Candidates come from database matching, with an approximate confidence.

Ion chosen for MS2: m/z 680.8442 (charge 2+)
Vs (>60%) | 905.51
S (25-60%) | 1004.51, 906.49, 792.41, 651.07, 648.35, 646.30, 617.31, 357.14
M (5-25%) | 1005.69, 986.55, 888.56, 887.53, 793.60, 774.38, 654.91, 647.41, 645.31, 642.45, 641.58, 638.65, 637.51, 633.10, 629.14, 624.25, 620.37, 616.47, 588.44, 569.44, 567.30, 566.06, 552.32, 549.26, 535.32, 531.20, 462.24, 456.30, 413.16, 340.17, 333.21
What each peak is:
333.21  y3
340.17  b3-NH3
357.14  b3
456.30  b4
462.24  y4
531.20  y5-H2O
549.26  y5
552.32  b5-NH3
569.44  b5
588.44  y10 2+
645.31  y6-H2O
646.30  y6-NH3
647.41  y6-NH3 M+1
774.38  y7-H2O
792.41  y7
793.60  y7 M+1
887.53  y8-H2O
905.51  y8
906.49  y8 M+1
986.55  y9-H2O
1004.51  y9
1005.69  y9 M+1
Peptide matches: {"NAK(carb)VIENSEGTR": "80%", "(carb)-NAKVIENSEGTR": "5%"}
Localization is not certain.
Precursor neutral mass: 1359.674 Da

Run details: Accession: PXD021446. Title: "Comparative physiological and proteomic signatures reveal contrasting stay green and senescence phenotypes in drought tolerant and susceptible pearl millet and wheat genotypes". Organisms in this study: Triticum aestivum and [Pennisetum] glaucum subsp. monodii. The sample: extract: total protein, SDS-PAGE pre-fractionated, in-gel tryptic digest. Protein cleavage by trypsin. The spectra come from LTQ Orbitrap Elite, and fragmentation was by CID. Fragment m/z values are accurate only to about 0.5.